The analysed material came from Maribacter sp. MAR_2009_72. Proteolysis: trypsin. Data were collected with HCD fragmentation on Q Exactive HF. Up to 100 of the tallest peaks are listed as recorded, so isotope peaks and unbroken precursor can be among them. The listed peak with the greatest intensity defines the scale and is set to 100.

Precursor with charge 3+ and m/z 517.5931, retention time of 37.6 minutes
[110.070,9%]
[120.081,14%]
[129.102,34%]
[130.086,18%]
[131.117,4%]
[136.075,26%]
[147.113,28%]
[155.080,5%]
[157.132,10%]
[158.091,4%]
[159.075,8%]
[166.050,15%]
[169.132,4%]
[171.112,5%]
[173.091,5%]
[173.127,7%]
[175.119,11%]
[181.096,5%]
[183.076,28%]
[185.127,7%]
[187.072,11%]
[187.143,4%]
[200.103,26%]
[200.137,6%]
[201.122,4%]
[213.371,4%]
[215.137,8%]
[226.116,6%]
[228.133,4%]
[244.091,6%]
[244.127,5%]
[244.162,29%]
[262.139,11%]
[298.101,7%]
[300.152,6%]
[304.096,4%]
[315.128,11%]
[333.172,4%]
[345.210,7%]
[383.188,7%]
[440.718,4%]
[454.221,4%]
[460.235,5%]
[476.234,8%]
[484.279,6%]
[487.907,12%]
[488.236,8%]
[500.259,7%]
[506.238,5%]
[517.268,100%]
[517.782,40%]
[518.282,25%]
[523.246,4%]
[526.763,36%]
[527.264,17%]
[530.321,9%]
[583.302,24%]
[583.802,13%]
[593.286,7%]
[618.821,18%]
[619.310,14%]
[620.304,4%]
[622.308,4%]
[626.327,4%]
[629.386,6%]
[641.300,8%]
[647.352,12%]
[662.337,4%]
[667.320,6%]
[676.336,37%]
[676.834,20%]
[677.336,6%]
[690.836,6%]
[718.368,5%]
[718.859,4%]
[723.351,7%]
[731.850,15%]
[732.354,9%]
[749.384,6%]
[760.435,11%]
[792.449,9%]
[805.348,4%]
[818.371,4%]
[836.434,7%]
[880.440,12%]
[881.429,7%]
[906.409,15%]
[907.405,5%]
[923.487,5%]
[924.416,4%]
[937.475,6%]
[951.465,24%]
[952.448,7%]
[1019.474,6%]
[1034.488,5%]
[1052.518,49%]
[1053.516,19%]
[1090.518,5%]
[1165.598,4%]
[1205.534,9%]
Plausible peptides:
1. AQDAITAMRPYADK (confident)
Modified residues: none
Calculated mass: 1549.7559 Da
Error: +1.0 ppm
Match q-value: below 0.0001
Measured neutral mass: 1549.757 Da
Annotated peaks: y1-H2O = 129.102 | y1-NH3 = 130.086 | Imm-Y = 136.075 | y1 = 147.113 | internal TA-H2O = 155.080 | internal AI-CO = 157.132 | internal DA-CO = 159.075 | internal TA = 173.091 | b2-NH3 = 183.076 | internal AI = 185.127 | internal DA = 187.072 | internal IT-CO = 187.143 | b2 = 200.103 | internal IT = 215.137 | internal QD = 244.091 | y2-H2O = 244.127 | y2 = 262.139 | b3-NH3 = 298.101 | internal DAI = 300.152 | b3 = 315.128 | y3 = 333.172 | y7²⁺ = 440.718 | internal TAMR = 460.235 | y8²⁺ = 476.234 | y9²⁺ = 526.763 | y9²⁺+i = 527.264 | y10²⁺ = 583.302 | y10²⁺+i = 583.802 | y5 = 593.286 | y11²⁺ = 618.821 | y12-H2O²⁺ = 667.320 | y12²⁺ = 676.336 | y12²⁺+i = 676.834 | y12²⁺+2i = 677.336 | y13-NH3²⁺ = 731.850 | y13-NH3²⁺+i = 732.354 | y6 = 749.384 | y7 = 880.440 | y8 = 951.465 | y9-H2O = 1034.488 | y9 = 1052.518 | y9+i = 1053.516 | y10 = 1165.598